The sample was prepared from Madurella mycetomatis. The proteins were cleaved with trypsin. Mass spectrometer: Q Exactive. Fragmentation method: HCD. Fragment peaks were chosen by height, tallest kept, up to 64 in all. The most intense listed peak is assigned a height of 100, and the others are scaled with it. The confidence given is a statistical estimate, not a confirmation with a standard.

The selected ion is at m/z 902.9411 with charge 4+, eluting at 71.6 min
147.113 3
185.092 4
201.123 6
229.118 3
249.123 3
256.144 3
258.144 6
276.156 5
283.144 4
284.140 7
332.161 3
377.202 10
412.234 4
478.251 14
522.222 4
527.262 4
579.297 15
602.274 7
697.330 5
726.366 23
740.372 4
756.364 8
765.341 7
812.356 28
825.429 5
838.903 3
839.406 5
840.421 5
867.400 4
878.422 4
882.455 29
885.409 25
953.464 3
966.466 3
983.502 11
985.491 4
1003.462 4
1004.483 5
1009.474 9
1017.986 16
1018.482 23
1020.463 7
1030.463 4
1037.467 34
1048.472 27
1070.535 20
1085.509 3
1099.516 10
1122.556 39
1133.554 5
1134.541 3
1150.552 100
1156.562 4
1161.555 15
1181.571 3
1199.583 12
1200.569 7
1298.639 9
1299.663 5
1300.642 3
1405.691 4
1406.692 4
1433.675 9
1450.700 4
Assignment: FYTERDPGAIPWKDTGAEYIVESTGVFTTTEK [confident, 99%]
Mods: none
Monoisotopic mass: 3607.7359 Da
Precursor error: -0.2 ppm
Intensity explained: 74%
Bond coverage: 22 of 31
Protein match: Glyceraldehyde-3-phosphate dehydrogenase (MMYC01_202119, G0Z838)
Organism: Madurella mycetomatis
Measured neutral mass: 3607.735 Da
Fragment ions: y1 at 147.113, internal VE-CO at 201.123, internal VE at 229.118, internal FT at 249.123, internal PW-CO at 256.144, y2-H2O at 258.144, y2 at 276.156, a2 at 283.144, internal PW at 284.140, y3 at 377.202, internal PWK at 412.234, y4 at 478.251, y10-NH3 2+ at 527.262, y5 at 579.297, b5 at 697.330, y6 at 726.366, b6 at 812.356, y7 at 825.429, b14 2+ at 838.903, b14 2+ 13C at 839.406, y8 at 882.455, b17 2+ at 953.464, y9 at 983.502, b18-NH3 2+ at 1009.474, b18 2+ at 1017.986, b18 2+ 13C at 1018.482, b9 at 1037.467, y10 at 1070.535, b19 2+ at 1099.516, a10 at 1122.556, b10 at 1150.552, y21 2+ at 1181.571, y11 at 1199.583, y12 at 1298.639, a12 at 1405.691, a12 13C at 1406.692, b12 at 1433.675